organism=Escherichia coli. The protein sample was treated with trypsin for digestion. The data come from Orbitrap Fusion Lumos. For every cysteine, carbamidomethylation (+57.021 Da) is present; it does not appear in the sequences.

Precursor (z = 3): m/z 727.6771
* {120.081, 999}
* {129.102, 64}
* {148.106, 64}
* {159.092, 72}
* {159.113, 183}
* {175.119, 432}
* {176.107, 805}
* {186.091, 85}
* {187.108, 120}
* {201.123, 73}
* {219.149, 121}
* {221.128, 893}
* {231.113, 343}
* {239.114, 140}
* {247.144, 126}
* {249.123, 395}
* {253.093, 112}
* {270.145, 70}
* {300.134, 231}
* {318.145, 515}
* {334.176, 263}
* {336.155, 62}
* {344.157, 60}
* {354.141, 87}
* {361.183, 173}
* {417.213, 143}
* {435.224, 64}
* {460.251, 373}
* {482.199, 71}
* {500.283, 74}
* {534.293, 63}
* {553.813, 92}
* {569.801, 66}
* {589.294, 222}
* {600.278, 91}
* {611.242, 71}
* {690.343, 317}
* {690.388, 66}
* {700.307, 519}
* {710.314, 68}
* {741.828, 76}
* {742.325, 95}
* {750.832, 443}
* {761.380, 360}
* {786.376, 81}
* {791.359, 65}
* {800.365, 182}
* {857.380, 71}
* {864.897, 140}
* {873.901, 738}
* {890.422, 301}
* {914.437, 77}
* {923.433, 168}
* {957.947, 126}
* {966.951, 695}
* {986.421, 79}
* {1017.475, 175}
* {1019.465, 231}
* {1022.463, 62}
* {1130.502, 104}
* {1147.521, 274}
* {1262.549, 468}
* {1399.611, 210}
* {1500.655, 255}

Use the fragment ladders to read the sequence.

For the precursor at m/z 727.6771 in charge state 3+, the neutral mass is 2180.009 Da.

Series: y; read from: C-terminus; start: water plus a proton (19.018):
y1 175.119: +156.101 = R
y ion 361.183: +186.064 = a gap that fits W, or A + D, or E + G (order open)
y ion 460.251: +99.068 = V
y ion 589.294: +129.043 = E
y ion 690.343: +101.049 = T
y ion 761.380: +71.037 = A
y ion 890.422: +129.042 = E
y ion 1019.465: +129.043 = E
y ion 1147.521: +128.056 = Q
y ion 1262.549: +115.028 = D
y ion 1399.611: +137.062 = H
y ion 1500.655: +101.044 = T
How far from the last y ion to MH+? 680.36 = residues left unassigned

b ladder, starting at 1.007 for a proton, read from the N-terminus:
b2 249.123: +248.116 = a gap that fits F + T (order open)
b3 336.155: +87.032 = S
b4 435.224: +99.069 = V

Given the precursor mass, the b ion at 435.224 and the y ion at 1500.655 break bonds that are 246.15 apart: a gap that fits F + V (order open)

From these steps alone: [gap 248.116]SV[gap 246.15]THDQEEATEV[gap 186.064]R.

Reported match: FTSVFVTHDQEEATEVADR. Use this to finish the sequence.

FT accounts for the 248.116 gap (calc. 248.116).
FV accounts for the 246.15 gap (calc. 246.137).
AD accounts for the 186.064 gap (calc. 186.064).
Total: 2180.002 Da calculated, 2180.009 Da from the precursor.

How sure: high
Fragment ions:
Imm-F 120.081
SV-CO internal 159.113
y1 175.119
SV internal 187.108
VT internal 201.123
VF-CO internal 219.149
a2 221.128
b2-H2O 231.113
TH internal 239.114
VF internal 247.144
b2 249.123
HD internal 253.093
b3-H2O 318.145
SVF internal 334.176
b3 336.155
y3-NH3 344.157
THD internal 354.141
y3 361.183
b4-H2O 417.213
b4 435.224
y4 460.251
THDQ internal 482.199
y5 589.294
y6 690.343
y12^2 700.307
y13-H2O^2 741.828
y13-NH3^2 742.325
y13^2 750.832
y7 761.380
y14-H2O^2 791.359
y14^2 800.365
y15-H2O^2 864.897
y15^2 873.901
y8 890.422
y16-H2O^2 914.437
y16^2 923.433
y17-H2O^2 957.947
y17^2 966.951
y18^2 1017.475
y9 1019.465
y10-NH3 1130.502
y10 1147.521
y11 1262.549
y12 1399.611
y13 1500.655